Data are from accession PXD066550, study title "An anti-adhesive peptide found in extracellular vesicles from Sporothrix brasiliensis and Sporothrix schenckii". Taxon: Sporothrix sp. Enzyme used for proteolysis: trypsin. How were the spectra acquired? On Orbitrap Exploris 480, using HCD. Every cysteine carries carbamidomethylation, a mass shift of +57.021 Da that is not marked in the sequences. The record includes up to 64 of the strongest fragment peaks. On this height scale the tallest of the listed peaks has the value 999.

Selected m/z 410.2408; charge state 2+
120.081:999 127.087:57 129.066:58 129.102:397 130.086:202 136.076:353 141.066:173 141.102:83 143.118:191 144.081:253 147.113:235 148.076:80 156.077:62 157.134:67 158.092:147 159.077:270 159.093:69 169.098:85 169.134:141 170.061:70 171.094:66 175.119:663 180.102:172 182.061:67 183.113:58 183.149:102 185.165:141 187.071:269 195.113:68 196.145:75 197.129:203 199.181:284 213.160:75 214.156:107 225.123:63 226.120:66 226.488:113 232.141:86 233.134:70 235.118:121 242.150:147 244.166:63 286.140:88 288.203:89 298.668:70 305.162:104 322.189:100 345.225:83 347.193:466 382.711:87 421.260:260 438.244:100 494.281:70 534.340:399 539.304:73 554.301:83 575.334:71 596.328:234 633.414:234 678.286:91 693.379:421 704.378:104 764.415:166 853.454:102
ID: GEVLVFR
Reliability: 98%
Other contenders: none
Modified residues: none
Formula: C38H62N10O10
Matched intensity: 33%
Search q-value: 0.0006
Neutral mass: 818.467 Da
Order not shown by the fragments: G1-E2
Fragment assignments:
| m/z | ion |
|---|---|
| 120.081 | immonium F |
| 175.119 | y1 |
| 534.340 | y4 |
| 159.077 | a2 |
| 187.071 | b2 |
| 421.260 | y3 |
| 633.414 | y5 |
| 158.092 | y1-NH3 |
| 305.162 | y2-NH3 |
| 322.189 | y2 |
| 286.140 | b3 |